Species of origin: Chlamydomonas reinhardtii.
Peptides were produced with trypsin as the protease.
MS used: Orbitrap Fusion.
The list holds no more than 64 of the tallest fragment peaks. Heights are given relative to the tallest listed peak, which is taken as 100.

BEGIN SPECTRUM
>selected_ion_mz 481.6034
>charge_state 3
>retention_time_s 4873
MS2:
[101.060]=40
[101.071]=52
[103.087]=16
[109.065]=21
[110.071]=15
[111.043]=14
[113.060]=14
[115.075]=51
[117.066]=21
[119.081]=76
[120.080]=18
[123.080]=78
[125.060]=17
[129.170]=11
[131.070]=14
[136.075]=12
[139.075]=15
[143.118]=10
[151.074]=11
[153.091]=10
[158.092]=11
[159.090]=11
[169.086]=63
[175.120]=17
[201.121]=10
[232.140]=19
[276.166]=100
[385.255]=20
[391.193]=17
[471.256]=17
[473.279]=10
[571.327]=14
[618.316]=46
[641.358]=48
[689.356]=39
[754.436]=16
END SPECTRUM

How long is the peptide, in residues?
It contains 13 residues.

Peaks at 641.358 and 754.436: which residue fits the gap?
The interval measures 113.078 and matches leucine or isoleucine (L/I), residue mass 113.084.

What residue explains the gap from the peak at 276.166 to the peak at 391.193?
It works out to 115.027, which fits aspartate (D) (residue mass 115.027).

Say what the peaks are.
y1 = 175.120 | y2 = 276.166 | y3 = 391.193 | y5 = 618.316 | y6 = 689.356 | b4 = 471.256 | b6 = 641.358 | b7 = 754.436 | y1-NH3 = 158.092

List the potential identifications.
KENVIGLANLDTR
Assignment confidence: secure
Also possible: none close

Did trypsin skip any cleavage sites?
Yes: after K1 (1 in all).

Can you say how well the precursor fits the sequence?
Theoretical m/z = 481.6036, thus error = -0.4 ppm.